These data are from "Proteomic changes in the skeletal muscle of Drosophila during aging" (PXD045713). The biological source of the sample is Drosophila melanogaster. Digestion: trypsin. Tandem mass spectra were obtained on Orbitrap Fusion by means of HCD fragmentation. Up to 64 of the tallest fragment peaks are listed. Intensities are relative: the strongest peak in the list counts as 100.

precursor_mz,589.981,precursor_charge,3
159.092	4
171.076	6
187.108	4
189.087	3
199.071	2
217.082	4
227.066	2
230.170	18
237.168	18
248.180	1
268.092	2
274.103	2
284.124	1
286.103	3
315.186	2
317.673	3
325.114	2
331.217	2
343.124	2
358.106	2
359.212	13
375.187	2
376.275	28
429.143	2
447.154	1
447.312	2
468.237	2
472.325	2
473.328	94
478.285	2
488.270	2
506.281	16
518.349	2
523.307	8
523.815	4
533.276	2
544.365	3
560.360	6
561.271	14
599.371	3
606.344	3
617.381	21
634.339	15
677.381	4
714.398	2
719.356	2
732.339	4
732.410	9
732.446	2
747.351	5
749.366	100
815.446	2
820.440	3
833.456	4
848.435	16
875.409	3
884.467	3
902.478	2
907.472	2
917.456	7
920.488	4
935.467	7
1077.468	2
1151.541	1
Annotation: y1 (376.275); y2 (473.328); y2^2 (237.168); y3 (560.360); y4 (617.381); y5 (732.410); y6 (833.456); y7 (920.488); b1 (359.212); b2 (506.281); b3 (634.339); b4 (749.366); b5 (848.435); b6 (935.467); b8 (1151.541); y4-H2O (599.371); y5-H2O (714.398); y6-H2O (815.446); y7-H2O (902.478); b2-H2O (488.270); b4-NH3 (732.339); b6-H2O (917.456); a1 (331.217); a2 (478.285); a3 (606.344); a5 (820.440); a6 (907.472); precursor^2 (884.467); internal ST-H2O (171.076); internal VS (187.108); internal ST (189.087); internal TD-H2O (199.071); internal TD (217.082); internal TDG (274.103); whole tag (230.170)
Candidates: {"[TMT6plex]-EFQDVSTDGSPK[TMT6plex]": 0.90}
Modifications: a TMT 6/10/11-plex tag on the N-terminus and a TMT 6/10/11-plex tag on K12 | Share of listed intensity explained: 83% | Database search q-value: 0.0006 | Observed mass: 1766.921 Da | Order not shown by the fragments: none
Another precursor seems to contribute: [TMT6plex]-DSEWQSDM[Oxidation]APK[TMT6plex], 3+, precursor 589.96. Ions: y3 (544.365); b3 (561.271); b4 (747.351); b5 (875.409); b7 (1077.468)